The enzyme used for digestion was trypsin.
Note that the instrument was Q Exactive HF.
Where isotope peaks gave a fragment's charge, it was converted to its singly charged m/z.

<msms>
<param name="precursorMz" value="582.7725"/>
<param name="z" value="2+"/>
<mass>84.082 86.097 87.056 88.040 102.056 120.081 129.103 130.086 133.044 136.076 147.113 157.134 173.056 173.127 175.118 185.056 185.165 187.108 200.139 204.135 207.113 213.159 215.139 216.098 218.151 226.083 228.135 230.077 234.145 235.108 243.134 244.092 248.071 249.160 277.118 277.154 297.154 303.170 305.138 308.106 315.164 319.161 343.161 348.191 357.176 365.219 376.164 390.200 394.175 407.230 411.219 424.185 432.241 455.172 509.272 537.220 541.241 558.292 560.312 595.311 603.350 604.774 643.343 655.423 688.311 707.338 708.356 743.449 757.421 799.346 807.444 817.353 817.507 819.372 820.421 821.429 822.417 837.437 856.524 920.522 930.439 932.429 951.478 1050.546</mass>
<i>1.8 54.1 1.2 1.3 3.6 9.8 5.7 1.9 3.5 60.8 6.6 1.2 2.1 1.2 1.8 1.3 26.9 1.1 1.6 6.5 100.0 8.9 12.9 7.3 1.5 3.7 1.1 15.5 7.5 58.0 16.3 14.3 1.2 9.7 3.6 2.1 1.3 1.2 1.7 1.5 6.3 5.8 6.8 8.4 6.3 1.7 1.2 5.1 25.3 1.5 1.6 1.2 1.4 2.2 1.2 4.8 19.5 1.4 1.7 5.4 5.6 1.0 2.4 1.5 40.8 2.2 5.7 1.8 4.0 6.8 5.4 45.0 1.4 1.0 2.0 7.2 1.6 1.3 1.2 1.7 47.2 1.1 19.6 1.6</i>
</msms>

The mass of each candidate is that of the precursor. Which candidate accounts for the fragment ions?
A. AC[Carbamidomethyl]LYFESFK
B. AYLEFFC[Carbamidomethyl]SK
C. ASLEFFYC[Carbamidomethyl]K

Option: B; peptide: AYLEFFC[Carbamidomethyl]SK. Compare the matched b and y ions: 1 for A, 9 for B and 1 for C.

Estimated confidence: almost certain
Labelled peaks: 84.082 imm K-NH3, 86.097 imm L/I, 102.056 imm E, 120.081 imm F, 129.103 y1-H2O, 130.086 y1-NH3, 133.044 imm C(cam), 136.076 imm Y, 147.113 y1, 207.113 a2, 215.139 int. LE-CO, 234.145 y2, 235.108 b2, 243.134 int. LE, 248.071 int. C[Carbamidomethyl]S, 249.160 int. YL-CO, 277.118 int. EF, 277.154 int. YL, 308.106 int. FC[Carbamidomethyl], 348.191 b3, 376.164 y3-H2O, 390.200 int. LEF, 394.175 y3, 424.185 int. EFF, 455.172 int. FFC[Carbamidomethyl], 541.241 y4, 688.311 y5, 799.346 y6-H2O, 817.353 y6, 930.439 y7